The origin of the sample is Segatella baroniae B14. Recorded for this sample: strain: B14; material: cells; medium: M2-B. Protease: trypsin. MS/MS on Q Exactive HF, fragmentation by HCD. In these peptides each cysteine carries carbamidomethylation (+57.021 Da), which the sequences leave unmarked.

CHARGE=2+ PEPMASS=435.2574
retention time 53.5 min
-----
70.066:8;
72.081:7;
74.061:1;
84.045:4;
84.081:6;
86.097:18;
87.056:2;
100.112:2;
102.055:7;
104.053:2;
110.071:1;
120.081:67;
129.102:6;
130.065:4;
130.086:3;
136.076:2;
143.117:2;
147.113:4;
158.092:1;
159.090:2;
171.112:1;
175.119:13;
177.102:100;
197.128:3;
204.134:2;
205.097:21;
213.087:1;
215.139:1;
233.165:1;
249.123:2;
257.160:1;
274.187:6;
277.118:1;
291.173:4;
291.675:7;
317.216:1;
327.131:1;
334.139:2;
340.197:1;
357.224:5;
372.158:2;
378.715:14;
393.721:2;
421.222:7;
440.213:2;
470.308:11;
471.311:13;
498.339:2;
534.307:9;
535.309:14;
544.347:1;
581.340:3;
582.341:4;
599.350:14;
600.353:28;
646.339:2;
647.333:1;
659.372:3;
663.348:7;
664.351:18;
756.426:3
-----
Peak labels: 147.113 (y(1) +K), 204.134 (y(2) +G), 317.216 (y(3) +L), 544.347 (y(5) +NL), 659.372 (y(6) +D), 756.426 (y(7) +P), 378.715 (y(7)^2+), 440.213 (b(4)), 129.102 (y(1)-H2O), 130.086 (y(1)-NH3), 70.066 (immonium P), 84.081 (immonium K-NH3), 86.097 (immonium L/I), 87.056 (immonium N)
Top hit: LPDNLLGK
Confidence in the match: fairly confident, 90%
Chemical formula: C39H68N10O12
Monoisotopic mass: 868.5018 Da
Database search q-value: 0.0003
Species: Segatella baroniae
Order taken from the database: none
Further peaks fit a co-eluting peptide: GFEIM[+15.9949]VR (2+), giving 175.119 (y(1)), 205.097 (b(2)), 274.187 (y(2)), 334.139 (b(3)), 421.222 (y(3)), 534.307 (y(4)), 663.348 (y(5))